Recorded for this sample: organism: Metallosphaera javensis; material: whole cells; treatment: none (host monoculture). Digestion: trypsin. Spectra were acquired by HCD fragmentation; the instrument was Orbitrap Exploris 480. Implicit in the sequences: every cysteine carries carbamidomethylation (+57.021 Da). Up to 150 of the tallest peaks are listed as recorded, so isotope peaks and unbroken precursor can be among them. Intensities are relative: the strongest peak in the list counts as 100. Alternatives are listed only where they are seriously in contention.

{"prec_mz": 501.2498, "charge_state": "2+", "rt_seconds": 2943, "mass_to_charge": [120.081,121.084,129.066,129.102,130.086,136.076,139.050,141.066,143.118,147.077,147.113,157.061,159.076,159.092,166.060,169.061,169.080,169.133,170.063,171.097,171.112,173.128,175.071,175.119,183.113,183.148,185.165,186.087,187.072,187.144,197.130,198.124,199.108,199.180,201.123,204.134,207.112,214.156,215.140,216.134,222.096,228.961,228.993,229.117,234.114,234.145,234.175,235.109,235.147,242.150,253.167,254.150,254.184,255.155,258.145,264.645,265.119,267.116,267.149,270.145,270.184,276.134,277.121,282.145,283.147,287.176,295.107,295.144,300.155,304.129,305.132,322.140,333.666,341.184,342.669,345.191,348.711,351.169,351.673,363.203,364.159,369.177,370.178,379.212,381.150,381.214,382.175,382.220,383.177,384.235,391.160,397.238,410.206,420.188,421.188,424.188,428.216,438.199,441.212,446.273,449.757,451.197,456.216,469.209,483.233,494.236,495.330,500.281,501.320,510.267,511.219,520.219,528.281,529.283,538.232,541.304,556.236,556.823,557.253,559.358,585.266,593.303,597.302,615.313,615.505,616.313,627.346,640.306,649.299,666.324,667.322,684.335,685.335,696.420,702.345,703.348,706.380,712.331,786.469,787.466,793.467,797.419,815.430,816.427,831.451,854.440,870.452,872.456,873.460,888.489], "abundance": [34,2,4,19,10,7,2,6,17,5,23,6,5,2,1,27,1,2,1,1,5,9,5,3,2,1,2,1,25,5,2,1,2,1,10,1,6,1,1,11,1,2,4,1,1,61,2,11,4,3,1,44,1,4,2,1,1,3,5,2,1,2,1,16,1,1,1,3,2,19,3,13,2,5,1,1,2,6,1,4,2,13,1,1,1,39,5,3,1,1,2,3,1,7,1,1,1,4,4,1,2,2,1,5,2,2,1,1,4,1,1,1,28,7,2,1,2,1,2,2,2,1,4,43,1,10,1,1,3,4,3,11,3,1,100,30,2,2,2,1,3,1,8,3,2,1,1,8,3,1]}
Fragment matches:
- y1, 147.11
- y2, 234.15
- y3, 381.21
- y4, 528.28
- y4^2, 264.65
- y5, 615.31
- y6, 702.35
- y7, 815.43
- y8, 872.46
- b2, 187.07
- b3, 300.16
- y1-18, 129.10
- y1-17, 130.09
- y2-18, 216.13
- y3-18, 363.20
- y4-18, 510.27
- y5-18, 597.30
- y6-18, 684.34
- y6-18^2, 342.67
- y7-18, 797.42
- y8-18, 854.44
- y8-17^2, 428.22
- b2-18, 169.06
- b3-18, 282.15
- b4-18, 369.18
- a2, 159.08
- int GI-28, 143.12
- int SS-28, 147.08
- int SS-18, 157.06
- int GI, 171.11
- int IS-28, 173.13
- int SS, 175.07
- int IS-18, 183.11
- int IS, 201.12
- int SF-28, 207.11
- int SF, 235.11
- int GIS, 258.15
- int FF-28, 267.15
- int FF, 295.14
- int SSF-18, 304.13
- int SSF, 322.14
- int SFF, 382.18
- int SSFF, 469.21
- Imm-F, 120.08
- Imm-F iso1, 121.08
- b2-18 iso1, 170.06
- y2 iso1, 235.15
- b3-18 iso1, 283.15
- int SSF-18 iso1, 305.13
- b4-18 iso1, 370.18
- y3 iso1, 382.22
- int SFF iso1, 383.18
- y4 iso1, 529.28
- y5 iso1, 616.31
- y6-18 iso1, 685.34
- y6 iso1, 703.35
- y7 iso1, 816.43
- y8 iso1, 873.46
Shortlist:
#1 EGISSFFSK, 0.99
Modified residues: none; Molecular formula: C46H68N10O15; Calculated monoisotopic mass: 1000.4866 Da; Error: -1.5 ppm; Matched intensity: 75%; Cleavages seen: 8 of 8; Observed mass: 1000.485 Da